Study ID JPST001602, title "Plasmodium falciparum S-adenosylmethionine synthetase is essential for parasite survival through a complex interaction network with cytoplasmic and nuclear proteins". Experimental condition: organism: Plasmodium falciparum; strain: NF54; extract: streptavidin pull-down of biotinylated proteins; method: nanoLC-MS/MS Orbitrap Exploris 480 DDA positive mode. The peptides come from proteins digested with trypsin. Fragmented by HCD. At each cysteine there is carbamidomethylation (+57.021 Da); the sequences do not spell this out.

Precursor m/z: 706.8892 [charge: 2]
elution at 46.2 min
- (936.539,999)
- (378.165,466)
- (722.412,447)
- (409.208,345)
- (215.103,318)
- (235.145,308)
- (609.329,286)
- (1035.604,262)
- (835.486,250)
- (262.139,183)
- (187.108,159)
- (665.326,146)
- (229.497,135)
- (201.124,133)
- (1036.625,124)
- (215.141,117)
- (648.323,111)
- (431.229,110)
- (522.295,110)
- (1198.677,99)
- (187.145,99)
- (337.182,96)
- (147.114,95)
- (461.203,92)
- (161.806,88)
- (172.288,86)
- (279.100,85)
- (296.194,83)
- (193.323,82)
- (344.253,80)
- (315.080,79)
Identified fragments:
147.114 → y1+
262.139 → y2+
409.208 → y3+
522.295 → y4+
609.329 → y5+
722.412 → y6+
835.486 → y7+
936.539 → y8+
1035.604 → y9+
1198.677 → y10+
215.103 → b2+
378.165 → b3+
187.108 → a2+
187.145 → internal TI-CO
201.124 → internal VT
215.141 → internal TI
279.100 → internal DY
Plausible peptides:
- VDYVTILSLFDK 0.99
Molecular formula: C67H105N13O20
Calculated mass: 1411.7599 Da
Mass error: +2.8 ppm